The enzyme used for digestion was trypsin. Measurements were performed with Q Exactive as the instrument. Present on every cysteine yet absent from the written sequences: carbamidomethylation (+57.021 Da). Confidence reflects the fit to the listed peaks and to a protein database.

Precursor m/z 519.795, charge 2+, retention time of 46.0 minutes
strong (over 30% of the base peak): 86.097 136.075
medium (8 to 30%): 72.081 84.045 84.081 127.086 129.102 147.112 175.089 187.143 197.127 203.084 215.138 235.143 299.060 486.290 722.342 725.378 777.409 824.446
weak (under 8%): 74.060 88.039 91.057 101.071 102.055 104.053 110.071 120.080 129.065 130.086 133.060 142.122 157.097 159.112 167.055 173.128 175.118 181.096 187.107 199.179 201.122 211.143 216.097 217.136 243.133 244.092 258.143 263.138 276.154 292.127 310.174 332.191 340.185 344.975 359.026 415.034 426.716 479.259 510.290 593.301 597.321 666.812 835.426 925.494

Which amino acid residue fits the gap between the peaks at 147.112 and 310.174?
The gap comes to 163.062. The residue that fits is tyrosine (Y), residue mass 163.063.

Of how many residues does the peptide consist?
Number of residues: 9.

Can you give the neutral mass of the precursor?
That works out to 1037.575 Da: (m/z − 1.00728) × 2.

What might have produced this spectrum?
ITVSQSIYK (confidence 99%)

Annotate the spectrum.
86.097 → imm. L/I
136.075 → imm. Y
72.081 → imm. V
187.143 → a2
129.102 → y1-H2O
215.138 → b2
84.081 → imm. K-NH3
147.112 → y1
824.446 → y7
725.378 → y6
197.127 → b2-H2O
84.045 → imm. Q-NH3
173.128 → int TV-CO
925.494 → y8
130.086 → y1-NH3
101.071 → imm. Q
310.174 → y2
74.060 → imm. T
201.122 → int TV
159.112 → int VS-CO
510.290 → y4
187.107 → int VS
216.097 → int SQ